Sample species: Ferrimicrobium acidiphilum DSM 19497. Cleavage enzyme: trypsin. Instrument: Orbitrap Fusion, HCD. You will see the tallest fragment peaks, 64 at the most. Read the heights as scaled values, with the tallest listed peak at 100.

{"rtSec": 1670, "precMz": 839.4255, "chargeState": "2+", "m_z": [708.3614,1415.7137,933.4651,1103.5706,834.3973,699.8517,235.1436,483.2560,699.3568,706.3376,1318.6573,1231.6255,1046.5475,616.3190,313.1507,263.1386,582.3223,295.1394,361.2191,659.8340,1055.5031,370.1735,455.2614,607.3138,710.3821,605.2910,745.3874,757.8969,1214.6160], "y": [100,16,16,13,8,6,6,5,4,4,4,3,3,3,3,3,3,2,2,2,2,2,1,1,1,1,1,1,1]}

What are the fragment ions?
y3 +SVR	361.2191
y5 +ED	605.2910
y6 +T	706.3376
y7 +Q	834.3973
y8 +V	933.4651
y9 +I	1046.5475
y10 +G	1103.5706
y11 +Q	1231.6255
y11^2	616.3190
y12 +S	1318.6573
y12^2	659.8340
y13 +P	1415.7137
y13^2	708.3614
y14^2 +V	757.8969
b2 +YV	263.1386
b7	745.3874
y11-H2O^2	607.3138
y13-H2O^2	699.3568
y13-NH3^2	699.8517
a2	235.1436
internal-PSQ-H2O	295.1394
internal-PSQ	313.1507
internal-PSQG	370.1735
internal-PSQGI	483.2560
internal-PSQGIV	582.3223

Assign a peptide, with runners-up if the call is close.
YVPSQGIVQTEDSVR (99%)

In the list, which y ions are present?
y3, y5, y6, y7, y8, y9, y10, y11, y12, y13 and y14.

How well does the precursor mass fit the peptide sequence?
Calculated m/z: 839.4258; error: -0.3 ppm.